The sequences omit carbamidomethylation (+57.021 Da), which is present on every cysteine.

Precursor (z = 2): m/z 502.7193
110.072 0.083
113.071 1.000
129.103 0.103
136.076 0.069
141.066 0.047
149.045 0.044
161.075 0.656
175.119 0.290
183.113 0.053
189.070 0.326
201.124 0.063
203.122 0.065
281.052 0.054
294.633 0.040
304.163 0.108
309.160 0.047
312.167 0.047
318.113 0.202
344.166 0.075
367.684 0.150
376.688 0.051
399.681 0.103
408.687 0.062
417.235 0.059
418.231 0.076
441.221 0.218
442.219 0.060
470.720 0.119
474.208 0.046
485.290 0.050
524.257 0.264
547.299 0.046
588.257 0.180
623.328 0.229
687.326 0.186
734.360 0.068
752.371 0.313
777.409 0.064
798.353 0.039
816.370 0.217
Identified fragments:
| m/z | ion |
|---|---|
| 175.119 | y_1 |
| 304.163 | y_2 |
| 441.221 | y_3 |
| 588.257 | y_4 |
| 294.633 | y_4++ |
| 687.326 | y_5 |
| 344.166 | y_5++ |
| 816.370 | y_6 |
| 408.687 | y_6++ |
| 474.208 | y_7++ |
| 189.070 | b_2 |
| 318.113 | b_3 |
| 524.257 | y_4-CH4SO |
| 623.328 | y_5-CH4SO |
| 312.167 | y_5-CH4SO++ |
| 752.371 | y_6-CH4SO |
| 798.353 | y_6-H2O |
| 376.688 | y_6-CH4SO++ |
| 399.681 | y_6-H2O++ |
| 161.075 | a_2 |
| 470.720 | prec-CH4SO++ |
| 110.072 | H immonium |
Interpretation: GMEVM(ox)HER, 0.99
PTMs: oxidation on M5
Precursor error: +2.5 ppm
Share of listed intensity explained: 65%
Cleavages seen: 7 of 7
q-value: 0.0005
Source protein: Photosystem II protein D1 (psbA, P83755)
Location: 327-334
Peptide ends: one end was not made by the enzyme
Order not shown by the fragments: none

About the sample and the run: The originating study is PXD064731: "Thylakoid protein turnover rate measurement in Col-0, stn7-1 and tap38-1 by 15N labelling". Source organism: Arabidopsis thaliana. Thylakoid proteins reduced (TCEP), alkylated (iodoacetamide), trypsin in-solution digest, C18 desalting; nano-LC (Ultimate 3000, PepMap C18) on Orbitrap Exploris 240 with a long acetonitrile gradient; 15N metabolic labelling for turnover. Sample conditions: strain: Col-0; genotype: wild type; treatment: 15N metabolic labelling. Digestion of the proteins employed trypsin. Acquisition details: instrument Orbitrap Exploris 240, fragmentation HCD.